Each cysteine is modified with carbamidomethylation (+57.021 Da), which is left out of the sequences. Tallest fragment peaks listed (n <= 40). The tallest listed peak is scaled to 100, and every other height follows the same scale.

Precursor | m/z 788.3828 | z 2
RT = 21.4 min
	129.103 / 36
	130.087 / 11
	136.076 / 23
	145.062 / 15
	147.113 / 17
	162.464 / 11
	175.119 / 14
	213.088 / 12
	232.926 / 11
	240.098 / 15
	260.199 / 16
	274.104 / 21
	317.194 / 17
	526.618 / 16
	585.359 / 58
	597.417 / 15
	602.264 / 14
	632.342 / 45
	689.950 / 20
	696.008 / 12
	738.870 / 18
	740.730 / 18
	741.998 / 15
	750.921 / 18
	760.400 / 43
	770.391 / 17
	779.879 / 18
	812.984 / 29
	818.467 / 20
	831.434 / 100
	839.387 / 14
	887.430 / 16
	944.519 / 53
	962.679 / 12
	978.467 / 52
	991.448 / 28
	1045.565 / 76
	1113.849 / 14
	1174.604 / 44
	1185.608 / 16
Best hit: SGEQETLAQSEVAAR
Match probability: 99%
Next best: none
Modified residues: none
Molecular formula: C63H106N20O27
Monoisotopic mass: 1574.7536 Da
Intensity explained: 44%
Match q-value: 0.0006
Assigned peaks: y1 (175.12) | y3 (317.19) | y6 (632.34) | y7 (760.40) | y8 (831.43) | y9 (944.52) | y10 (1045.57) | y11 (1174.60) | b2 (145.06) | b3 (274.10) | precursor-NH3++ (779.88)

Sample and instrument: Cleaved with trypsin. The spectra come from LTQ Orbitrap Elite, and fragmentation was by HCD.